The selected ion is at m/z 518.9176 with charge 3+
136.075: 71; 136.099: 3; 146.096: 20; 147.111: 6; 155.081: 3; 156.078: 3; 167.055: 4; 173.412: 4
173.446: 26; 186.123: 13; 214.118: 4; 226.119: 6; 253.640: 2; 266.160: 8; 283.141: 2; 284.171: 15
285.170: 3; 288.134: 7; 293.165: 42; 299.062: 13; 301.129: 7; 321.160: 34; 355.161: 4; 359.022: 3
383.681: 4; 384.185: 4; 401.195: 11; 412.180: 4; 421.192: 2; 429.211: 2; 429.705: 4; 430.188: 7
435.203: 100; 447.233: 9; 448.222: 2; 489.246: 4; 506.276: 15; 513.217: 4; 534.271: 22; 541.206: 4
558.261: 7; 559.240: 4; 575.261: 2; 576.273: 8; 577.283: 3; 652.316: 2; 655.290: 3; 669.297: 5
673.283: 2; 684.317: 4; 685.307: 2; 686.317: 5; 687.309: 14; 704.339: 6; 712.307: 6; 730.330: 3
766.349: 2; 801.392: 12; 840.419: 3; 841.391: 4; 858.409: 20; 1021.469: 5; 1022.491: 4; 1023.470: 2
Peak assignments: 147.111 -> y1+, 284.171 -> y2+, 447.233 -> y3+, 576.273 -> y4+, 704.339 -> y5+, 801.392 -> y6+, 401.195 -> y6++, 858.409 -> y7+, 429.705 -> y7++, 1021.469 -> y8+, 321.160 -> b2+, 435.203 -> b3+, 534.271 -> b4+, 266.160 -> y2-H2O+, 558.261 -> y4-H2O+, 559.240 -> y4-NH3+, 686.317 -> y5-H2O+, 687.309 -> y5-NH3+, 841.391 -> y7-NH3+, 421.192 -> y7-NH3++, 146.096 -> a1+, 293.165 -> a2+, 506.276 -> a4+, 155.081 -> internal GP, 186.123 -> internal NV-CO, 214.118 -> internal NV, 226.119 -> internal PQ, 283.141 -> internal GPQ, 301.129 -> internal YH, 355.161 -> internal PQE, 412.180 -> internal GPQE, 136.075 -> Imm-Y
Best hit: [Delta:H(2)C(2)]-FFNVYGPQEYHK
ID confidence: good
Backbone bonds with an ion: 10 of 11
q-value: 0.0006
From protein: ADP-L-glycero-D-manno-heptose-6-epimerase (hldD, Q8RIA5)

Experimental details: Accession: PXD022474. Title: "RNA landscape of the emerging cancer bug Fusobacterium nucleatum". Source organism: Fusobacterium nucleatum subsp. nucleatum ATCC 23726. Conditions of this sample: strain: ATCC 23726. The proteins underwent trypsin digestion. MS instrument: Orbitrap Fusion | fragmentation: HCD.